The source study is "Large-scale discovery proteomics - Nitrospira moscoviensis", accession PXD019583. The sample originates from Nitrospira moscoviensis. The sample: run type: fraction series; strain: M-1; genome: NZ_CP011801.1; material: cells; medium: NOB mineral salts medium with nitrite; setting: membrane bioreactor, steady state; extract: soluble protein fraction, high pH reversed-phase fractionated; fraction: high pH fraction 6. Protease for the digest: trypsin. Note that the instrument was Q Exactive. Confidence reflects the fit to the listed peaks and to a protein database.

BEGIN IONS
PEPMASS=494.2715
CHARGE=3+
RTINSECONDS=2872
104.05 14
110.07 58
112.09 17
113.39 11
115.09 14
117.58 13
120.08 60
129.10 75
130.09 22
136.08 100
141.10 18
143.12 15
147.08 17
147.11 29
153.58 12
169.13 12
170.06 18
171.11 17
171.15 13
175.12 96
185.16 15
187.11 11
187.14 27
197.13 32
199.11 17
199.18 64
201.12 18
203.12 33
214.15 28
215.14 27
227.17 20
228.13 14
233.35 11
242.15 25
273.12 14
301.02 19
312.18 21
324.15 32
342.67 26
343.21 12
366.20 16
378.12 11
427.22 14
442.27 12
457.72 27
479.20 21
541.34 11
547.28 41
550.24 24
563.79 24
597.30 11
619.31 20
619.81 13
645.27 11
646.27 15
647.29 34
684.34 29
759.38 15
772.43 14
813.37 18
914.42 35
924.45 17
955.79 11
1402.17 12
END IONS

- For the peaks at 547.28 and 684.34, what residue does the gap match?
  The distance between the peaks is 137.06, which fits the residue mass of histidine (H), 137.06.

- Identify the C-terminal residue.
  R, that is, arginine.

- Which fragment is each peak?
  {"y1": 175.12, "y5": 547.28, "y6": 684.34, "y6^2": 342.67, "y8^2": 457.72, "y10^2": 563.79, "b2": 227.17, "y2-17": 273.12, "y11-17^2": 619.31, "a2": 199.18, "H immonium": 110.07, "R-17 immonium": 112.09}

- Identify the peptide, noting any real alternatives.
  LLQLVTEHGSIDR
Probability correct: 0.99

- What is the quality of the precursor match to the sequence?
  The calculated m/z equals 494.2755; accordingly, the error equals -8.0 ppm.

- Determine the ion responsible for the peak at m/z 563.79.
  m/z 563.79 corresponds to y10^2, i.e. the last 10 residues (LVTEHGSIDR), charge 2+.